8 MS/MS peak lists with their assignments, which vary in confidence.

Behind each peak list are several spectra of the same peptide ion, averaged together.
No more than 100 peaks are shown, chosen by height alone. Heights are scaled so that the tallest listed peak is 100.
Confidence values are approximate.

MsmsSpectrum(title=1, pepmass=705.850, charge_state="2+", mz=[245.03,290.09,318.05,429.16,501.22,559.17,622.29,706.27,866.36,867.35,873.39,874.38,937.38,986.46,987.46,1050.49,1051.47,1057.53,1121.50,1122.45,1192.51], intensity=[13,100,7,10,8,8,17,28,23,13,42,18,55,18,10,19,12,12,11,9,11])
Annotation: 622.29 is y(6) | 866.36 is y(8) +DE | 937.38 is y(9) +A | 1050.49 is y(10) +I | 1121.50 is y(11) +A | 1192.51 is y(12) +A | 290.09 is b(3) +AFA | 559.17 is b(12)++ | 867.35 is y(8) M+1 | 1051.47 is y(10) M+1 | 1122.45 is y(11) M+1
Ranked matches:
1. AFAAIADEGGLTM[Oxidation]K | 0.90
Molecular formula: C61H99N15O21S | Explained intensity: 62%

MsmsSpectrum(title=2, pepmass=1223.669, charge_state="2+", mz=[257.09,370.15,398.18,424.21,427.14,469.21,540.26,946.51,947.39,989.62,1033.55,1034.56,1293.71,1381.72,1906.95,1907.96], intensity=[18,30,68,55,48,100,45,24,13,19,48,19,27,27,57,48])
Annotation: 946.51 is y(9) | 1033.55 is y(10) +S | 1293.71 is y(12) +FL | 1906.95 is y(19) | 989.62 is y(20)++ +A | 398.18 is b(5) | 469.21 is b(6) +A | 540.26 is b(7) +A | 370.15 is a(5) | 947.39 is y(9) M+1 | 1034.56 is y(10) M+1 | 1907.96 is y(19) M+1
Ranked matches:
1. ALAAAAAPSGATLSFLSTASSLAQLR | 0.60

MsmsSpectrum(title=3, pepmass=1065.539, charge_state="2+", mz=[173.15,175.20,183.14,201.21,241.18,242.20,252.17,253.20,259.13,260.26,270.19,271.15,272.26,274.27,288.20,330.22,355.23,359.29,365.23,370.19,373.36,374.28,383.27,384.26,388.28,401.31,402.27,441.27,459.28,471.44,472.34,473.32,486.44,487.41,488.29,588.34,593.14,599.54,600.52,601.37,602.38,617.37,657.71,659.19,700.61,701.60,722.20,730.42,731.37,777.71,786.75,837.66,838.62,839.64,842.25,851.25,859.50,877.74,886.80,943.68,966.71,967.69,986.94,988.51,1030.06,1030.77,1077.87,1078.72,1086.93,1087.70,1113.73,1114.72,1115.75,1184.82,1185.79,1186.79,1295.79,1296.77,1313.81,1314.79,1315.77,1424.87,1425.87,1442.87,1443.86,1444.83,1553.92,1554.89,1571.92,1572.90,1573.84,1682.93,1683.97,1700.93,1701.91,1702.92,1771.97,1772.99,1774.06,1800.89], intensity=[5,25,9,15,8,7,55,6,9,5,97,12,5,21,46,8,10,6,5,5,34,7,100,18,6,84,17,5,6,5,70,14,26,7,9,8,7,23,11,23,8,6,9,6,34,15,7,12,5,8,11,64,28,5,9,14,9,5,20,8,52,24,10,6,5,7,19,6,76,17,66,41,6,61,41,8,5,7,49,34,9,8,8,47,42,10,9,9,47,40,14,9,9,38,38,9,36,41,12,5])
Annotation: 175.20 is y(1) +R | 274.27 is y(2) +V | 373.36 is y(3) +V | 486.44 is y(4) +L | 599.54 is y(5) +L | 700.61 is y(6) +T | 837.66 is y(7) +H | 966.71 is y(8) +E | 1113.73 is y(9) +F | 1184.82 is y(10) +A | 593.14 is y(10)++ | 1313.81 is y(11) +E | 657.71 is y(11)++ | 1442.87 is y(12) +E | 722.20 is y(12)++ | 1571.92 is y(13) +E | 786.75 is y(13)++ | 1700.93 is y(14) +E | 851.25 is y(14)++ | 1771.97 is y(15) +A | 886.80 is y(15)++ | 986.94 is y(17)++ +SL | 1030.06 is y(18)++ +S | 359.29 is b(4) | 1295.79 is y(11)-H2O | 1296.77 is y(11)-NH3 | 1424.87 is y(12)-H2O | 1553.92 is y(13)-H2O | 1554.89 is y(13)-NH3 | 1682.93 is y(14)-H2O | 842.25 is y(14)-H2O++ | 877.74 is y(15)-H2O++ | 374.28 is y(3) M+1 | 487.41 is y(4) M+1 | 600.52 is y(5) M+1 | 701.60 is y(6) M+1 | 838.62 is y(7) M+1 | 967.69 is y(8) M+1 | 1114.72 is y(9) M+1 | 1185.79 is y(10) M+1 | 1314.79 is y(11) M+1 | 1443.86 is y(12) M+1 | 1572.90 is y(13) M+1 | 1683.97 is y(14)-H2O M+1 | 1701.91 is y(14) M+1 | 1772.99 is y(15) M+1
Ranked matches:
1. ASSLAEEEEAFEHTLLVVR | 0.99
Molecular formula: C93H148N24O33 | Explained intensity: 55%

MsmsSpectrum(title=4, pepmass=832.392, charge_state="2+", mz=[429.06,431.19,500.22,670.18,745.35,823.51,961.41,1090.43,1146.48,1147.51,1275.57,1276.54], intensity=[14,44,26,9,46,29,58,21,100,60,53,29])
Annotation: 1146.48 is y(11) | 1275.57 is y(12) +E | 745.35 is b(15)++ | 500.22 is b(5)-H2O | 823.51 is prec-H2O++ | 1147.51 is y(11) M+1 | 1276.54 is y(12) M+1
Ranked matches:
1. ASTEEGESEVSKPASR | 0.60

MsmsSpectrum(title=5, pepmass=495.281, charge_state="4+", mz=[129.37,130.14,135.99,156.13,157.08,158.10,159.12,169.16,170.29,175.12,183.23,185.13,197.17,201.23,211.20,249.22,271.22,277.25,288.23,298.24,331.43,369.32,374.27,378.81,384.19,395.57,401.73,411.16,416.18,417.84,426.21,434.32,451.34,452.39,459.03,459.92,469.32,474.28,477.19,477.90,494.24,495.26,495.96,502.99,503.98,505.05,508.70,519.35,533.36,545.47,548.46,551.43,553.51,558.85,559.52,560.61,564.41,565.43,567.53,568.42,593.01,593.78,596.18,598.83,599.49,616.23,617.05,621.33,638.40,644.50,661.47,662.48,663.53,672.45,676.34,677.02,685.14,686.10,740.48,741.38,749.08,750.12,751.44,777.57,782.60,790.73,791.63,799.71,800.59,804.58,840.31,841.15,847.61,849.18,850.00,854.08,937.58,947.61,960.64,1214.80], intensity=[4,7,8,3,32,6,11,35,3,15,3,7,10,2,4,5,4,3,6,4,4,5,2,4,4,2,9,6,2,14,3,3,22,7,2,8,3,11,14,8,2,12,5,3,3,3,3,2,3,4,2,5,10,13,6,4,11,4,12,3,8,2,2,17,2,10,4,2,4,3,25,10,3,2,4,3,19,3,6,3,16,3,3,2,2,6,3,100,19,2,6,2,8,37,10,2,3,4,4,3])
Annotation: 175.12 is y(1) +R | 288.23 is y(2) +L | 451.34 is y(3) +Y | 564.41 is y(4) +L | 661.47 is y(5) +P | 847.61 is y(6) +W | 960.64 is y(7) +I | 558.85 is y(8)++ +R | 616.23 is y(9)++ +D | 685.14 is y(10)++ +H | 749.08 is y(11)++ +Q | 799.71 is y(12)++ +T | 849.18 is y(13)++ +V | 598.83 is y(14)+++ +P | 185.13 is b(2) +AL | 157.08 is a(2) or y(1)-H2O | 159.12 is imm(W) | 452.39 is y(3) M+1 | 565.43 is y(4) M+1 | 662.48 is y(5) M+1
Ranked matches:
1. ALPVTQHDRIWPLYLR | 0.99
Molecular formula: C93H144N26O22 | Explained intensity: 48%

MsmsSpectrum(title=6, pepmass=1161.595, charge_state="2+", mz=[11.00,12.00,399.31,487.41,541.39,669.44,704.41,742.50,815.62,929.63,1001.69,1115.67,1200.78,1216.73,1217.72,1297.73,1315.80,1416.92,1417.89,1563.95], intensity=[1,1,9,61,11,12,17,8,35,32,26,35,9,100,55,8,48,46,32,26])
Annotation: 487.41 is y(4) | 815.62 is y(8) | 929.63 is y(9) +N | 1115.67 is y(11) +DA | 1216.73 is y(12) +T | 1315.80 is y(13) +V | 1416.92 is y(14) +T | 1563.95 is y(15) +F | 669.44 is y(6)-H2O | 1297.73 is y(13)-H2O | 742.50 is b(8)-NH3 | 1217.72 is y(12) M+1 | 1417.89 is y(14) M+1
Ranked matches:
1. AISLSDGDFTVTDANGATVLQVK | 0.90
Molecular formula: C100H164N26O37 | Explained intensity: 87%

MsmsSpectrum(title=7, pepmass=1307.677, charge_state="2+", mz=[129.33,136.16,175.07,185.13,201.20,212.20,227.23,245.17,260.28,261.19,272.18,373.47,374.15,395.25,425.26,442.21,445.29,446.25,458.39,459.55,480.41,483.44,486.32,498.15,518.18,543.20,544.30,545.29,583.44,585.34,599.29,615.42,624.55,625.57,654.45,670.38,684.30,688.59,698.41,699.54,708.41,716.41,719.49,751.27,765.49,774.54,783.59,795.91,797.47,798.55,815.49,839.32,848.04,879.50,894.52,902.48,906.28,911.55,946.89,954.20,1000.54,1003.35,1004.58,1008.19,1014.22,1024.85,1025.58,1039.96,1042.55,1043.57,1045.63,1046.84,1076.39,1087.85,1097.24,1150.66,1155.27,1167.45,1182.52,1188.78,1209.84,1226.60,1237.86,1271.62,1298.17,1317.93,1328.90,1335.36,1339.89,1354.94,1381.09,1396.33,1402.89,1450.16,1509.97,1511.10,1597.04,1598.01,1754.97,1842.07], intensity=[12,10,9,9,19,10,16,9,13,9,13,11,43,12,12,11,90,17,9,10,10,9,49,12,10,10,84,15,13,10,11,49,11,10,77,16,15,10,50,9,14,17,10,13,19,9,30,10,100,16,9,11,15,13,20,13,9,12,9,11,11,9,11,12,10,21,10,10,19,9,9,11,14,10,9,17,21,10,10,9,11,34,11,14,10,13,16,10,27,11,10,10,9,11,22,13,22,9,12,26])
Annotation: 260.28 is y(2) +LK | 486.32 is y(4) +PE | 654.45 is y(6) +PA | 783.59 is y(7) +E | 911.55 is y(8) +Q | 1024.85 is y(9) +L | 1226.60 is y(11) +AM | 1339.89 is y(12) +L | 1509.97 is y(14) +GL | 1597.04 is y(15) +S | 1754.97 is y(17) +SA | 1842.07 is y(18) +S | 765.49 is y(7)-H2O | 894.52 is y(8)-NH3 | 185.13 is b(2)-H2O | 1000.54 is b(11)-H2O | 175.07 is a(2) | 1511.10 is y(14) M+1 | 1598.01 is y(15) M+1
Ranked matches:
1. AMEAVATVSSASGLLAMLQEPAPELK | 0.98
Molecular formula: C113H192N28O38S2 | Explained intensity: 25%

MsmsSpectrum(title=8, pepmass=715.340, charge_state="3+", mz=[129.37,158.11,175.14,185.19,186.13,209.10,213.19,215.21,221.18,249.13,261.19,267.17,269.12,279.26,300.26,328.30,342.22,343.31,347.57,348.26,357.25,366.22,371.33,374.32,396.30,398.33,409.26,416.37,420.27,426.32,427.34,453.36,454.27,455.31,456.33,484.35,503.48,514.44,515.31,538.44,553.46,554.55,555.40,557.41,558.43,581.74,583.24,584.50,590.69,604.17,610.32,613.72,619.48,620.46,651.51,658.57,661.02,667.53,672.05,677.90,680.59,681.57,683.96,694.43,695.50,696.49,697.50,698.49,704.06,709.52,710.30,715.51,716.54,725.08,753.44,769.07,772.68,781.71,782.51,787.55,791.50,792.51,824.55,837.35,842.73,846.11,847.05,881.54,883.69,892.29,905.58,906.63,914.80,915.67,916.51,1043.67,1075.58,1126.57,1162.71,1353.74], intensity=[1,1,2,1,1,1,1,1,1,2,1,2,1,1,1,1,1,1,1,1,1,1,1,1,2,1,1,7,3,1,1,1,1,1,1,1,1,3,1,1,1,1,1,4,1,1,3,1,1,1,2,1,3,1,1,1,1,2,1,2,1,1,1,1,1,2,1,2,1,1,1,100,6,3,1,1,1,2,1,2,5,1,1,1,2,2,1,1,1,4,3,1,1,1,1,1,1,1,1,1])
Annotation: 175.14 is y(1) +R | 420.27 is y(4) +GST | 557.41 is y(5) +H | 279.26 is y(5)++ | 694.43 is y(6) +H | 791.50 is y(7) +P | 396.30 is y(7)++ | 905.58 is y(8) +N | 453.36 is y(8)++ | 1075.58 is y(10) +GI | 538.44 is y(10)++ | 1162.71 is y(11) +S | 661.02 is y(13)++ +GT | 725.08 is y(15)++ +GA | 781.71 is y(16)++ +L | 846.11 is y(17)++ +E | 914.80 is y(18)++ +H | 186.13 is b(2) +AN | 454.27 is b(4) +MH | 583.24 is b(5) +E | 753.44 is b(7) +LG | 824.55 is b(8) +A | 881.54 is b(9) +G | 1126.57 is b(12) +TSG | 1353.74 is b(14) +IN | 426.32 is a(4) | 709.52 is prec-H2O+++ | 558.43 is y(5) M+1 | 792.51 is y(7) M+1 | 906.63 is y(8) M+1
Ranked matches:
1. ANMHELGAGTSGINPHHGSTR | 0.99
Molecular formula: C87H138N32O30S | Explained intensity: 20%

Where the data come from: Sample from Zea mays. These are HCD spectra. Fragment masses are of low resolution, good to about 0.5 m/z.